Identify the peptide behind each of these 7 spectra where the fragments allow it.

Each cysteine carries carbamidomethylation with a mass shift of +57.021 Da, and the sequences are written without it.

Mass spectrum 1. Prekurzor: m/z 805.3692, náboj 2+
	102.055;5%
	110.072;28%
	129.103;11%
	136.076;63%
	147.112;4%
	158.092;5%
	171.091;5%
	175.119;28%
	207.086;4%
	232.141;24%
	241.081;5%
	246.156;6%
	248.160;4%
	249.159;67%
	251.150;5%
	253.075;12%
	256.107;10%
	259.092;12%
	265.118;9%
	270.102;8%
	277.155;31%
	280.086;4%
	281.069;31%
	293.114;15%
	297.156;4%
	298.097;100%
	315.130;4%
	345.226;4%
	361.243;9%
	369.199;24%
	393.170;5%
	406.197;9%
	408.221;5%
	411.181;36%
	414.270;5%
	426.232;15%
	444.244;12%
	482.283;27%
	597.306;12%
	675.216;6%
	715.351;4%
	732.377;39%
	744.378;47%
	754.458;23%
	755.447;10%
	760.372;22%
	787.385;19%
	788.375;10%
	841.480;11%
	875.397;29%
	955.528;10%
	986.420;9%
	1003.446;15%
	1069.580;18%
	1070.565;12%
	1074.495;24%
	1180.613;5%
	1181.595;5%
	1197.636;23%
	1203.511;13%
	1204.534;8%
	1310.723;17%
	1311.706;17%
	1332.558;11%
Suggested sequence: LYEEAQDYDIHGR at M+1
Confidence in the match: confident
Ions assigned:
	102.055;5% imm(E)
	110.072;28% imm(H)
	129.103;11% ?
	136.076;63% imm(Y)
	147.112;4% ?
	158.092;5% y1-17
	171.091;5% ?
	175.119;28% y1
	207.086;4% ?
	232.141;24% y2
	241.081;5% ?
	246.156;6% ?
	248.160;4% ?
	249.159;67% a2
	251.150;5% ?
	253.075;12% ?
	256.107;10% ?
	259.092;12% ?
	265.118;9% ?
	270.102;8% ?
	277.155;31% b2
	280.086;4% ?
	281.069;31% ?
	293.114;15% ?
	297.156;4% ?
	298.097;100% ?
	315.130;4% int AQD
	345.226;4% ?
	361.243;9% ?
	369.199;24% y3
	393.170;5% ?
	406.197;9% b3
	408.221;5% ?
	411.181;36% ?
	414.270;5% ?
	426.232;15% ?
	444.244;12% ?
	482.283;27% y4
	597.306;12% y5
	675.216;6% ?
	715.351;4% ?
	732.377;39% ?
	744.378;47% ?
	754.458;23% ?
	755.447;10% ?
	760.372;22% y6
	787.385;19% ?
	788.375;10% ?
	841.480;11% ?
	875.397;29% y7
	955.528;10% ?
	986.420;9% y8-17
	1003.446;15% y8
	1069.580;18% ?
	1070.565;12% ?
	1074.495;24% y9
	1180.613;5% ?
	1181.595;5% ?
	1197.636;23% ?
	1203.511;13% ?
	1204.534;8% ?
	1310.723;17% ?
	1311.706;17% ?
	1332.558;11% ?

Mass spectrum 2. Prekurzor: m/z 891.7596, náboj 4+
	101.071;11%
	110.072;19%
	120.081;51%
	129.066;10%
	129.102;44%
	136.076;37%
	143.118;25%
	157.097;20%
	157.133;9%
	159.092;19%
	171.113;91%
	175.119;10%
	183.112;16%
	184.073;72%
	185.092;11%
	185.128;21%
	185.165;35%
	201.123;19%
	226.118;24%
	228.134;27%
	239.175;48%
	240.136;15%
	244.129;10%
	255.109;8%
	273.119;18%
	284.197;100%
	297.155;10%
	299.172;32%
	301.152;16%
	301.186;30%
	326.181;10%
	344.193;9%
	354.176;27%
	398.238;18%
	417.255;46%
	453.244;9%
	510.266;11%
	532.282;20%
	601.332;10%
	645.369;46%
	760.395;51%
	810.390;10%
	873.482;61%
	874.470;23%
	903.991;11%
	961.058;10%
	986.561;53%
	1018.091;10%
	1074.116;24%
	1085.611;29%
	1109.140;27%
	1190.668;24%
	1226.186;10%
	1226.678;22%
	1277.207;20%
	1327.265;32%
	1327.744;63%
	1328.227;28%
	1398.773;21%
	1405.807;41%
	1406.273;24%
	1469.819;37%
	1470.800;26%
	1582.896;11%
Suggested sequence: VAIVGAGSVGVTTAYALLLSHLAAEIVLIDIDKNR at M+1
Confidence in the match: confident
Ions assigned:
	101.071;11% int GA-28
	110.072;19% imm(H)
	120.081;51% ?
	129.066;10% int GA
	129.102;44% int VG-28
	136.076;37% imm(Y)
	143.118;25% a2
	157.097;20% int VG
	157.133;9% int AI-28
	159.092;19% ?
	171.113;91% b2
	175.119;10% y1
	183.112;16% int VT-18
	184.073;72% ?
	185.092;11% ?
	185.128;21% int AI
	185.165;35% ?
	201.123;19% int VT
	226.118;24% ?
	228.134;27% int VGA
	239.175;48% ?
	240.136;15% ?
	244.129;10% int DK
	255.109;8% ?
	273.119;18% int GAGS
	284.197;100% b3
	297.155;10% ?
	299.172;32% ?
	301.152;16% int GSVG
	301.186;30% ?
	326.181;10% ?
	344.193;9% ?
	354.176;27% ?
	398.238;18% ?
	417.255;46% y3
	453.244;9% ?
	510.266;11% ?
	532.282;20% y4
	601.332;10% ?
	645.369;46% y5
	760.395;51% y6
	810.390;10% ?
	873.482;61% y7
	874.470;23% ?
	903.991;11% y16(2+)
	961.058;10% ?
	986.561;53% y8
	1018.091;10% ?
	1074.116;24% b23-18(2+)
	1085.611;29% y9
	1109.140;27% y20(2+)
	1190.668;24% y21(2+)
	1226.186;10% y22(2+)
	1226.678;22% y22(2+) 13C
	1277.207;20% ?
	1327.265;32% y24(2+)
	1327.744;63% y11
	1328.227;28% ?
	1398.773;21% y12
	1405.807;41% ?
	1406.273;24% ?
	1469.819;37% y13
	1470.800;26% ?
	1582.896;11% y14

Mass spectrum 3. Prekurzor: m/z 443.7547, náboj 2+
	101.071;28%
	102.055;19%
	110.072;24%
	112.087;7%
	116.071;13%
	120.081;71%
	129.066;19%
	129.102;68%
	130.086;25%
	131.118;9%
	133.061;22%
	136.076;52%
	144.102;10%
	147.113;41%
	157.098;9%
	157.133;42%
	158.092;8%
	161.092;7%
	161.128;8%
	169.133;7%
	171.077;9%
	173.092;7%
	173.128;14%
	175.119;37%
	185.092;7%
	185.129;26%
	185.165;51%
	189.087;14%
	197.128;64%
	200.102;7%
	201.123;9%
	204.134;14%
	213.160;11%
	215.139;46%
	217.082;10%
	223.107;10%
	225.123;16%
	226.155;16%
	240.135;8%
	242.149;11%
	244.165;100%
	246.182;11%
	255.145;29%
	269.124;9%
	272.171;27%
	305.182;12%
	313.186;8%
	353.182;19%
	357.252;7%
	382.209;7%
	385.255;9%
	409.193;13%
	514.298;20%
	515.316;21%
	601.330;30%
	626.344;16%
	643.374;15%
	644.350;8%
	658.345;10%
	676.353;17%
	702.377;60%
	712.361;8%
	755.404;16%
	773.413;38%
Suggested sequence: unassigned

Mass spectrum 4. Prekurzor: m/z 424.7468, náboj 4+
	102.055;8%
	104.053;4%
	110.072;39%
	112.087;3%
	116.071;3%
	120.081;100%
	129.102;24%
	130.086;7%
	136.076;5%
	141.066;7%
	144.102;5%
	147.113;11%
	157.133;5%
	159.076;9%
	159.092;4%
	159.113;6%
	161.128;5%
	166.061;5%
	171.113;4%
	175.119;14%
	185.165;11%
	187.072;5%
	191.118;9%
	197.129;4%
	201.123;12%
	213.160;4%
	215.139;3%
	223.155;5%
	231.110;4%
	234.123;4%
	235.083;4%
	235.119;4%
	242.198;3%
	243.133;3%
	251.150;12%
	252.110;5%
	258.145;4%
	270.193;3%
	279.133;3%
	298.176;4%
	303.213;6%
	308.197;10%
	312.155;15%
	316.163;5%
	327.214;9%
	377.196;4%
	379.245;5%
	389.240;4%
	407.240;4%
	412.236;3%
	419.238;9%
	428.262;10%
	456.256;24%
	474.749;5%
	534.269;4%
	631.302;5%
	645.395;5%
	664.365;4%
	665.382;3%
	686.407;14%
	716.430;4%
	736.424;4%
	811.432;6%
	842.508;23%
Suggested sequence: RIGEFGVLHPTVLEK at M+1
Confidence in the match: confident
Ions assigned:
	102.055;8% imm(E)
	104.053;4% ?
	110.072;39% imm(H)
	112.087;3% imm(R-17)
	116.071;3% ?
	120.081;100% imm(F)
	129.102;24% y1-18
	130.086;7% y1-17
	136.076;5% ?
	141.066;7% ?
	144.102;5% ?
	147.113;11% y1
	157.133;5% ?
	159.076;9% ?
	159.092;4% ?
	159.113;6% ?
	161.128;5% ?
	166.061;5% ?
	171.113;4% ?
	175.119;14% ?
	185.165;11% ?
	187.072;5% ?
	191.118;9% ?
	197.129;4% ?
	201.123;12% ?
	213.160;4% ?
	215.139;3% ?
	223.155;5% ?
	231.110;4% ?
	234.123;4% ?
	235.083;4% ?
	235.119;4% ?
	242.198;3% a2
	243.133;3% ?
	251.150;12% ?
	252.110;5% ?
	258.145;4% y2-18
	270.193;3% b2
	279.133;3% ?
	298.176;4% int PTV
	303.213;6% ?
	308.197;10% ?
	312.155;15% ?
	316.163;5% ?
	327.214;9% b3
	377.196;4% ?
	379.245;5% ?
	389.240;4% y3
	407.240;4% int GVLH
	412.236;3% y7(2+)
	419.238;9% ?
	428.262;10% a4
	456.256;24% b4
	474.749;5% ?
	534.269;4% ?
	631.302;5% ?
	645.395;5% ?
	664.365;4% ?
	665.382;3% ?
	686.407;14% y6
	716.430;4% ?
	736.424;4% ?
	811.432;6% ?
	842.508;23% ?

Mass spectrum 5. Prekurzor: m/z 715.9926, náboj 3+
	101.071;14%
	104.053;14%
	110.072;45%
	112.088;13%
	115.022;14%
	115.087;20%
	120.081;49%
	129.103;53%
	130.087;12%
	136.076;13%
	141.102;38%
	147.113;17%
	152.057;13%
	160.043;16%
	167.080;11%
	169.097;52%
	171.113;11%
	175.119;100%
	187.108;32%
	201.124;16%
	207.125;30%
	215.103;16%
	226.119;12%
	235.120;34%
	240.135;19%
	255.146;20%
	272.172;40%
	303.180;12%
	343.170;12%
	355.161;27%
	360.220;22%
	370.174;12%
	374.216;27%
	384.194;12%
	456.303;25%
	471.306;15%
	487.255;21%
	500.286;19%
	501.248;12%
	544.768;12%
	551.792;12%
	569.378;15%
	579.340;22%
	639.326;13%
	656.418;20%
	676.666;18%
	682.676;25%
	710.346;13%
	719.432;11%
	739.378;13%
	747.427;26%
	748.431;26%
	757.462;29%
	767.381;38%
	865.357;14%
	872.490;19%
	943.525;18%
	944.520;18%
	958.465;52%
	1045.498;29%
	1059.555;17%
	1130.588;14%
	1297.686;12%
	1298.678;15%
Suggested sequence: LRADS(+79.97)NQPHSPTMELPDR at M+2
Confidence in the match: probable
Ions assigned:
	101.071;14% imm(Q)
	104.053;14% imm(M)
	110.072;45% imm(H)
	112.088;13% imm(R-17)
	115.022;14% ?
	115.087;20% ?
	120.081;49% ?
	129.103;53% ?
	130.087;12% ?
	136.076;13% ?
	141.102;38% ?
	147.113;17% ?
	152.057;13% ?
	160.043;16% ?
	167.080;11% ?
	169.097;52% ?
	171.113;11% ?
	175.119;100% y1
	187.108;32% ?
	201.124;16% ?
	207.125;30% ?
	215.103;16% ?
	226.119;12% ?
	235.120;34% ?
	240.135;19% ?
	255.146;20% ?
	272.172;40% ?
	303.180;12% ?
	343.170;12% int RAD
	355.161;27% ?
	360.220;22% ?
	370.174;12% y3-17
	374.216;27% ?
	384.194;12% b7-98(2+)
	456.303;25% ?
	471.306;15% ?
	487.255;21% ?
	500.286;19% y4
	501.248;12% b9-98(2+)
	544.768;12% b10-98(2+)
	551.792;12% ?
	569.378;15% ?
	579.340;22% ?
	639.326;13% b6-98
	656.418;20% ?
	676.666;18% ?
	682.676;25% ?
	710.346;13% ?
	719.432;11% ?
	739.378;13% ?
	747.427;26% ?
	748.431;26% ?
	757.462;29% ?
	767.381;38% b7-98
	865.357;14% b7
	872.490;19% ?
	943.525;18% ?
	944.520;18% ?
	958.465;52% y8
	1045.498;29% y9
	1059.555;17% ?
	1130.588;14% ?
	1297.686;12% ?
	1298.678;15% ?

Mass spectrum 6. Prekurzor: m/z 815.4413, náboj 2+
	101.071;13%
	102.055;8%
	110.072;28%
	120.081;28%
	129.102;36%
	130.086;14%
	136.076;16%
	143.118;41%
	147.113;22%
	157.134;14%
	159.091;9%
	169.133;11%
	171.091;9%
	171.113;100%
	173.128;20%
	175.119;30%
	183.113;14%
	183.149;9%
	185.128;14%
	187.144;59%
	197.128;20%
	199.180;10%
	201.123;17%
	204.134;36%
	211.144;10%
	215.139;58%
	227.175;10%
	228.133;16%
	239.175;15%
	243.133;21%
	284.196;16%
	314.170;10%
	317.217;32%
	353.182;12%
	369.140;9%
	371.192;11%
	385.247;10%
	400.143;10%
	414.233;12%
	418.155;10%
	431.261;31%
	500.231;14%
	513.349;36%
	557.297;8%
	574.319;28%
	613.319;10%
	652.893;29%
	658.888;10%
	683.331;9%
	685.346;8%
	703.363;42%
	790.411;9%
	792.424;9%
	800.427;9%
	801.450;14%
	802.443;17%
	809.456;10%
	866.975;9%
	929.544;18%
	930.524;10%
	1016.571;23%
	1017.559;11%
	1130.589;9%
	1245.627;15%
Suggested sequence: VALTDNSIIEE(+14.02)NLGK
Confidence in the match: probable
Ions assigned:
	101.071;13% ?
	102.055;8% imm(E)
	110.072;28% ?
	120.081;28% ?
	129.102;36% y1-18
	130.086;14% y1-17
	136.076;16% ?
	143.118;41% a2
	147.113;22% y1
	157.134;14% ?
	159.091;9% ?
	169.133;11% ?
	171.091;9% ?
	171.113;100% b2
	173.128;20% ?
	175.119;30% ?
	183.113;14% ?
	183.149;9% ?
	185.128;14% ?
	187.144;59% ?
	197.128;20% ?
	199.180;10% ?
	201.123;17% ?
	204.134;36% y2
	211.144;10% ?
	215.139;58% ?
	227.175;10% ?
	228.133;16% ?
	239.175;15% ?
	243.133;21% ?
	284.196;16% b3
	314.170;10% ?
	317.217;32% y3
	353.182;12% int E(+14.02)NL-18
	369.140;9% ?
	371.192;11% int E(+14.02)NL
	385.247;10% b4
	400.143;10% ?
	414.233;12% y4-17
	418.155;10% int TDNS
	431.261;31% y4
	500.231;14% int IEE(+14.02)N
	513.349;36% ?
	557.297;8% y5-17
	574.319;28% y5
	613.319;10% ?
	652.893;29% ?
	658.888;10% ?
	683.331;9% b7-18
	685.346;8% y6-18
	703.363;42% y6
	790.411;9% ?
	792.424;9% ?
	800.427;9% ?
	801.450;14% ?
	802.443;17% ?
	809.456;10% ?
	866.975;9% ?
	929.544;18% y8
	930.524;10% ?
	1016.571;23% y9
	1017.559;11% ?
	1130.589;9% y10
	1245.627;15% y11

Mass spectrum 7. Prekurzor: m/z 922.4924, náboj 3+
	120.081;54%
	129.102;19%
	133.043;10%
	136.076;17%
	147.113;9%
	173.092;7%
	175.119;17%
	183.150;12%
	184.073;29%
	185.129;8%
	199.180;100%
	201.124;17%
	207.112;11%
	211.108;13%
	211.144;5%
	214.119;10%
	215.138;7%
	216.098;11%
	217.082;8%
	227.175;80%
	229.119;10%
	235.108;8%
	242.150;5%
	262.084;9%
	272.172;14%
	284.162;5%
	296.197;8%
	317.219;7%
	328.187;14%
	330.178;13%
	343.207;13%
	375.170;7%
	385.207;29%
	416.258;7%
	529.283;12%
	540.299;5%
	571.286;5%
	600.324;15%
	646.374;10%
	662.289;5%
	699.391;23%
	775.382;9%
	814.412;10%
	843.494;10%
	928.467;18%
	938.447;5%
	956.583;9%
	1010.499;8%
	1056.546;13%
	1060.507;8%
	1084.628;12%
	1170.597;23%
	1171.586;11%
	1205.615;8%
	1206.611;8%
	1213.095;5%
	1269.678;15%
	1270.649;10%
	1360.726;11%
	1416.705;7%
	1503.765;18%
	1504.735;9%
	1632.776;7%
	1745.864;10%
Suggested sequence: LLLSFATCILESFVNKNDVAWAPR at M+1
Confidence in the match: confident
Ions assigned:
	120.081;54% imm(F)
	129.102;19% ?
	133.043;10% imm(C(cam))
	136.076;17% ?
	147.113;9% ?
	173.092;7% int AT
	175.119;17% y1
	183.150;12% ?
	184.073;29% ?
	185.129;8% ?
	199.180;100% a2
	201.124;17% int LS
	207.112;11% int SF-28
	211.108;13% ?
	211.144;5% ?
	214.119;10% int VN
	215.138;7% ?
	216.098;11% ?
	217.082;8% int ES
	227.175;80% b2
	229.119;10% ?
	235.108;8% int SF
	242.150;5% ?
	262.084;9% int TC
	272.172;14% y2
	284.162;5% ?
	296.197;8% ?
	317.219;7% ?
	328.187;14% ?
	330.178;13% ?
	343.207;13% y3
	375.170;7% int TCI
	385.207;29% ?
	416.258;7% ?
	529.283;12% y4
	540.299;5% ?
	571.286;5% ?
	600.324;15% y5
	646.374;10% ?
	662.289;5% ?
	699.391;23% y6
	775.382;9% ?
	814.412;10% y7
	843.494;10% ?
	928.467;18% y8
	938.447;5% ?
	956.583;9% ?
	1010.499;8% ?
	1056.546;13% y9
	1060.507;8% ?
	1084.628;12% ?
	1170.597;23% y10
	1171.586;11% ?
	1205.615;8% ?
	1206.611;8% ?
	1213.095;5% y21(2+)
	1269.678;15% y11
	1270.649;10% ?
	1360.726;11% ?
	1416.705;7% ?
	1503.765;18% y13
	1504.735;9% ?
	1632.776;7% ?
	1745.864;10% y15

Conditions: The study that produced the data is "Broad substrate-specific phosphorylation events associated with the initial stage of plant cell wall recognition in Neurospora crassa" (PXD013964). The sample under study is from Neurospora crassa. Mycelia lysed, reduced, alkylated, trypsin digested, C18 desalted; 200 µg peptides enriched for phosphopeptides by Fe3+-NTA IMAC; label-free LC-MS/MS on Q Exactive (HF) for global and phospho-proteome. Enzyme: trypsin.